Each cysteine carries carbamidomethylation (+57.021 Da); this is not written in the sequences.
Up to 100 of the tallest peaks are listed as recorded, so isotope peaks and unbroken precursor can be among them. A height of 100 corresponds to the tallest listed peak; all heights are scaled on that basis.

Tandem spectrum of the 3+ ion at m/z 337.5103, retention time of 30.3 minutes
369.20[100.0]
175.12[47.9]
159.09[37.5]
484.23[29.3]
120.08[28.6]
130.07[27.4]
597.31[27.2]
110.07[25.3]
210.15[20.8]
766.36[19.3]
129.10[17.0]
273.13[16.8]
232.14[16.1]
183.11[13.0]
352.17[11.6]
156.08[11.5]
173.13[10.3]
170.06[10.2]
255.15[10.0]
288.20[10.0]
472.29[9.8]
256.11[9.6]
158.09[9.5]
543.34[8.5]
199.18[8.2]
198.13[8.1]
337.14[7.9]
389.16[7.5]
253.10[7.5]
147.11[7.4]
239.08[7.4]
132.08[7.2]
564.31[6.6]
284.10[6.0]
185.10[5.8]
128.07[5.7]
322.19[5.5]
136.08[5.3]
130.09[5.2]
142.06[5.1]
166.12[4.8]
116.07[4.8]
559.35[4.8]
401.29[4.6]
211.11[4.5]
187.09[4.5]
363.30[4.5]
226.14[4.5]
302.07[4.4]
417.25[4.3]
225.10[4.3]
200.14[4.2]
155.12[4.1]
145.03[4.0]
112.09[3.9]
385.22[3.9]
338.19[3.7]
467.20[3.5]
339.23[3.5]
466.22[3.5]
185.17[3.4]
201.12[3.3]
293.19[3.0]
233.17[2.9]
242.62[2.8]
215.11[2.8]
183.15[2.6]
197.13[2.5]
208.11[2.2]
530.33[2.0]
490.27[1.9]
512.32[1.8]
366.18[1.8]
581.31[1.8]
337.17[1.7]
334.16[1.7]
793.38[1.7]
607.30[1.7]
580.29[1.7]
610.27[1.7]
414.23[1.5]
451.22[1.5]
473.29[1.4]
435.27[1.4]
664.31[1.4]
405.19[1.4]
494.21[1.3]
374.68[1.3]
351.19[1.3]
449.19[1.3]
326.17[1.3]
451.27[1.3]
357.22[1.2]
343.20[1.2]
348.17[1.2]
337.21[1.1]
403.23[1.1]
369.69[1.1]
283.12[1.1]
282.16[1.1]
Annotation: y1 at 175.12, y2 at 232.14, y3 at 369.20, y3^2+ at 185.10, y4 at 484.23, y4^2+ at 242.62, y5 at 597.31, y1-17 at 158.09, y2-17 at 215.11, y3-18 at 351.19, y4-18 at 466.22, y4-17 at 467.20, y5-17 at 580.29, y6-17 at 766.36, b2-17 at 211.11, a2 at 200.14, DH-28 internal at 225.10, DH internal at 253.10, LDH internal at 366.18, imm H at 110.07, imm R-17 at 112.09, imm W at 159.09
Candidate: LNWLDHGR 99%
Monoisotopic mass: 1009.5094 Da
Mass error: -0.3 ppm
Share of listed intensity explained: 46%
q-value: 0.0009
Species: Mus musculus
Neutral mass: 1009.509 Da

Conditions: Organism of origin: Mus musculus. Digestion of the proteins employed trypsin. The spectra were recorded on Q Exactive HF.